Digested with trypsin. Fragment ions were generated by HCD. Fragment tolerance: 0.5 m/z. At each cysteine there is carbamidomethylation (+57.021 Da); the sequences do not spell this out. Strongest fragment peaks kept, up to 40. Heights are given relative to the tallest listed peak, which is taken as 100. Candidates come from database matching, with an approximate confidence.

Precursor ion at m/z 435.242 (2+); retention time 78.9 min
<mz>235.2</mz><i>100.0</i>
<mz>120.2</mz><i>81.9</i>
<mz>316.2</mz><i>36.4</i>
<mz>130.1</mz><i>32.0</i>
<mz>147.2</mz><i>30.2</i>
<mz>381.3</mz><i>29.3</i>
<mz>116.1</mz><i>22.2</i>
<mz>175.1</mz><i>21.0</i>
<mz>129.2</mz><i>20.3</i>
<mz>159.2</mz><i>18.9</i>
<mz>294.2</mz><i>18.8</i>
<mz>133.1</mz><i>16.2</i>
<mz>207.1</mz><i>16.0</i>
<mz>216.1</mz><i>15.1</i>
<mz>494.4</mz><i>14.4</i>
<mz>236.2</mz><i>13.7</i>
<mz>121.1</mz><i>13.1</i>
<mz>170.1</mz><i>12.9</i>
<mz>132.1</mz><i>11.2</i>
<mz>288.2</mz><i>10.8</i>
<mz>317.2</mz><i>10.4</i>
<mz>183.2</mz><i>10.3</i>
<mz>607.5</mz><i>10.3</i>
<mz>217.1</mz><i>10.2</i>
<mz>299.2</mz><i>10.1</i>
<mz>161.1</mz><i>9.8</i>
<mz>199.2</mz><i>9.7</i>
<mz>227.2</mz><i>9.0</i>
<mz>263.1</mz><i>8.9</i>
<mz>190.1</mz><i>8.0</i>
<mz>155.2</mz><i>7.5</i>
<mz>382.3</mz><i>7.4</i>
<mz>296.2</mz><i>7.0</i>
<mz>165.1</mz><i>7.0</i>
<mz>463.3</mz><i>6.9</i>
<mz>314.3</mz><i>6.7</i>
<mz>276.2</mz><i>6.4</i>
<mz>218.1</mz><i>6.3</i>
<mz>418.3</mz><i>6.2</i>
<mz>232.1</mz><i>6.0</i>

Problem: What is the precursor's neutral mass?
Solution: Mass (neutral) 868.469 Da, computed as (m/z − 1.00728) × 2.

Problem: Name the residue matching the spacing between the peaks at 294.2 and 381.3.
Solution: The gap equals 87.1 and corresponds to serine (S), which has a residue mass of 87.0.

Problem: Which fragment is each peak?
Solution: 120.2 immonium F; 129.2 y1-18; 130.1 y1-17; 147.2 y1; 235.2 a2; 263.1 b2; 276.2 y2-18; 294.2 y2; 381.3 y3; 382.3 y3 M+1; 494.4 y4; 607.5 y5

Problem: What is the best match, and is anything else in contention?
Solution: DFLLSFK
Conf.: secure

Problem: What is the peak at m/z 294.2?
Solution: Peak at m/z 294.2, assigned y2: the last 2 residues (FK), charge 1+.

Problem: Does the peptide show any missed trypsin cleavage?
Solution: There are none.

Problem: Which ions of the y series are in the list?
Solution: y1, y2, y3, y4 and y5.